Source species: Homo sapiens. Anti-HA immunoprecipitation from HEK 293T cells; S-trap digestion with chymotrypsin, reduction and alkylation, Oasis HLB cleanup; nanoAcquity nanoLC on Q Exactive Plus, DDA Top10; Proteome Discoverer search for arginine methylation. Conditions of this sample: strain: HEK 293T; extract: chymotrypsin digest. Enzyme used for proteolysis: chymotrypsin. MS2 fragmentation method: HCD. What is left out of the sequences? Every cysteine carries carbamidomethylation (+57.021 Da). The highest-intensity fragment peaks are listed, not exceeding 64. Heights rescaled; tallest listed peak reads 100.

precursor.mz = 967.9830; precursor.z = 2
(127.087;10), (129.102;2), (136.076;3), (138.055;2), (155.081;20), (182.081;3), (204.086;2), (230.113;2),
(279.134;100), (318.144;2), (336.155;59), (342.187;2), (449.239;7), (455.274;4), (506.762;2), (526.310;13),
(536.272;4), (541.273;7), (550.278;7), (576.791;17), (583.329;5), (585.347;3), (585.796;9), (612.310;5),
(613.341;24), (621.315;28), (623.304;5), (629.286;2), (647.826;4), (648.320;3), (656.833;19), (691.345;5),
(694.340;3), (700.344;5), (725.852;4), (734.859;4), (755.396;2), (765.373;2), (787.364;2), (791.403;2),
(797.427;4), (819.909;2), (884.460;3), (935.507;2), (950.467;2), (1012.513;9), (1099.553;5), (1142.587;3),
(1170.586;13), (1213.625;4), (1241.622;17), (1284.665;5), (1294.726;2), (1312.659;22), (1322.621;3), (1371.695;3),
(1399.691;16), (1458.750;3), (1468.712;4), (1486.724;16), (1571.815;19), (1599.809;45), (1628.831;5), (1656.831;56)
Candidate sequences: {"RGQLASPSSQSAAASSLGPY": 0.99}
Theoretical neutral mass: 1933.9494 Da
Precursor error: +1.1 ppm
Intensity explained: 95%
Bonds covered: 16 of 19
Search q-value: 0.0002
Protein match: RNA-binding protein 14 (RBM14, Q96PK6)
Location: 286-305
Protein's organism: Homo sapiens
Neutral mass: 1933.951 Da
Identified fragments: {"y2": 279.134, "y3": 336.155, "b18": 1656.831, "b17": 1599.809, "b13++": 621.315, "b6": 613.341, "b14": 1312.659, "int(GP)": 155.081, "a17": 1571.815, "b14++": 656.833, "b12-H2O++": 576.791, "b13": 1241.622, "b16": 1486.724, "b15": 1399.691, "b5": 526.310, "b12": 1170.586, "int(GP-CO)": 127.087, "b10": 1012.513, "b12++": 585.796, "b11-H2O++": 541.273, "y4": 449.239, "b11++": 550.278, "b11": 1099.553, "a14": 1284.665, "b13-H2O++": 612.310, "b15-H2O++": 691.345, "b15++": 700.344, "y6": 623.304, "a18": 1628.831, "b8": 797.427, "y5": 536.272, "b14-H2O++": 647.826, "b4": 455.274, "b16-H2O": 1468.712, "a13": 1213.625, "b16-H2O++": 734.859, "b9": 884.460, "a15": 1371.695, "y14": 1322.621, "a12": 1142.587, "y7": 694.340, "y1": 182.081, "a6": 585.347, "b14-NH3++": 648.320, "imm Y": 136.076, "b17-H2O++": 791.403, "b18-H2O++": 819.909, "y3-H2O": 318.144, "int(SAA)": 230.113, "y8": 765.373, "b10++": 506.762, "b3": 342.187}